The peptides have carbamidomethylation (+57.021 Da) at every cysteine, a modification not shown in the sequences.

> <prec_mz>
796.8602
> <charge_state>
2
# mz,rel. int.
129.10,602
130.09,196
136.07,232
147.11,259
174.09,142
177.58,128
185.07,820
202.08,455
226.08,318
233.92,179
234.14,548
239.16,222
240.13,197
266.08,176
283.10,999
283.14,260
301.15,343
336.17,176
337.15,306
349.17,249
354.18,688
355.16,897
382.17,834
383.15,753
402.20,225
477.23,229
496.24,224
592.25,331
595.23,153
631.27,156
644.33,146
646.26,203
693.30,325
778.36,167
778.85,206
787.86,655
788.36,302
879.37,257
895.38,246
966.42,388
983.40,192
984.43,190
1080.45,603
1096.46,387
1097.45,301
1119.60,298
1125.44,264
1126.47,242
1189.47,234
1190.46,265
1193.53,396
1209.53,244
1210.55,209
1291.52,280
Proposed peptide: (+42.01)-LARIY(+79.97)GTIDS(+79.97)PGK - 95%
Modifications: acetylation on the N-terminus, phosphorylation on Y5 and phosphorylation on S10
Error: +0.6 ppm
Explained intensity: 28%
Fragment assignments: y1 147.11; y3 301.15; b4 496.24; b9 1125.44; y1-H2O 129.10; y3-H2O 283.10; b6-H2O 778.36; b7-H2O 879.37; b11-H3PO4 1291.52; b11-H3PO4^2+ 646.26; a3 355.16; p-H2O^2+ 787.86

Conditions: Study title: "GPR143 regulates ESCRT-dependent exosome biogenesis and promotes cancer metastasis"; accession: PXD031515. Sample from Homo sapiens. Spectrometer: Q Exactive. Fragments were measured at unit resolution, so match them within 0.5 m/z.